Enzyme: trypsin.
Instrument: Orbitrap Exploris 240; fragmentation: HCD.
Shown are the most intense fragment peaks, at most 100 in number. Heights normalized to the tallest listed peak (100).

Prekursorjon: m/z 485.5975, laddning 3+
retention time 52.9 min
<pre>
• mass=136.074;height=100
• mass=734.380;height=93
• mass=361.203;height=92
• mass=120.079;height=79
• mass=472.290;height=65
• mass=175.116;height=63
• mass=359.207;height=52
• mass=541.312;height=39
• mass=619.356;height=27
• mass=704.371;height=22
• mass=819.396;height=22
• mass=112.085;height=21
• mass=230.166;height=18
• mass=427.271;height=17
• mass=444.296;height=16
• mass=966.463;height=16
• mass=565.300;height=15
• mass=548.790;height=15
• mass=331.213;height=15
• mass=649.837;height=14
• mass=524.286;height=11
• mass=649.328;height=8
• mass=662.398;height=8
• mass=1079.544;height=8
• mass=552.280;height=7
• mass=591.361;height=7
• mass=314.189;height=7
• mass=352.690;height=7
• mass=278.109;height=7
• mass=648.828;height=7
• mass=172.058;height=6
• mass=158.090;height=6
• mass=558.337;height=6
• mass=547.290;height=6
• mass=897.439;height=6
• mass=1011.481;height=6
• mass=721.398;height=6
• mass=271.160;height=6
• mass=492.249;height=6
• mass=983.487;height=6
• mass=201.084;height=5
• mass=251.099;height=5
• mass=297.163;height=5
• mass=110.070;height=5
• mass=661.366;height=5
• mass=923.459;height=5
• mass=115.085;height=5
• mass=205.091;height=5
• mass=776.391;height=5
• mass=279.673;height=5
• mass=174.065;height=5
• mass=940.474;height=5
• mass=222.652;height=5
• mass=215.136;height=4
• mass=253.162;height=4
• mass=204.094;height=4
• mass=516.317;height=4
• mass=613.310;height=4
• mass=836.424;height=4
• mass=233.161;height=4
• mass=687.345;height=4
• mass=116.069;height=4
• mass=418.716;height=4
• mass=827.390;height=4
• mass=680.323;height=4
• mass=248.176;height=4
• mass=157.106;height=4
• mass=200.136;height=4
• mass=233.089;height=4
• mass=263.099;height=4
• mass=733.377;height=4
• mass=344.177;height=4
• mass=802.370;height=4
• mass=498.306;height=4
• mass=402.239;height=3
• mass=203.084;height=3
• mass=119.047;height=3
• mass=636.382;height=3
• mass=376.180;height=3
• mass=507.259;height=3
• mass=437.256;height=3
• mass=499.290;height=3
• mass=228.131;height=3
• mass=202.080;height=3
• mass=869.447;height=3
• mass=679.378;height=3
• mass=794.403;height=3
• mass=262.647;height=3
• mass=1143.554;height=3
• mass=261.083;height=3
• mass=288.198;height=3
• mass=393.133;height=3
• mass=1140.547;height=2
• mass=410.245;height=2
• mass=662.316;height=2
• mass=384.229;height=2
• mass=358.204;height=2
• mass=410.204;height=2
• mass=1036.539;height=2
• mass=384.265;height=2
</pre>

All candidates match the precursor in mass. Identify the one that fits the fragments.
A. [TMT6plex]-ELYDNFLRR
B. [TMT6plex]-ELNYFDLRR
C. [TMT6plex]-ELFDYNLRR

C = [TMT6plex]-ELFDYNLRR. Matched b and y fragment ions: 10 for A, 10 for B and 18 for C.

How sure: 99%
Assigned peaks:
Imm-R-NH3	112.085
Imm-F	120.079
Imm-Y	136.074
y1-H2O	157.106
y1-NH3	158.090
y1	175.116
int NL-CO	200.136
y3 2+	222.652
int NL	228.131
cleaved tag	230.166
int FD	263.099
y4-NH3 2+	271.160
int YN	278.109
y4 2+	279.673
y2-NH3	314.189
a1	331.213
y5-NH3 2+	352.690
b1	359.207
y5 2+	361.203
int LFD	376.180
int NLR	384.229
int DYN	393.133
y6-NH3 2+	410.204
y6 2+	418.716
y3-NH3	427.271
y3	444.296
b2	472.290
y7 2+	492.249
y4-NH3	541.312
int YNLR	547.290
y8 2+	548.790
y4	558.337
a3	591.361
b3	619.356
y5-NH3	704.371
y5	721.398
b4	734.380
y6-NH3	819.396
y6	836.424
a5	869.447
b5	897.439
y7-NH3	966.463
y7	983.487
b6	1011.481
y8-NH3	1079.544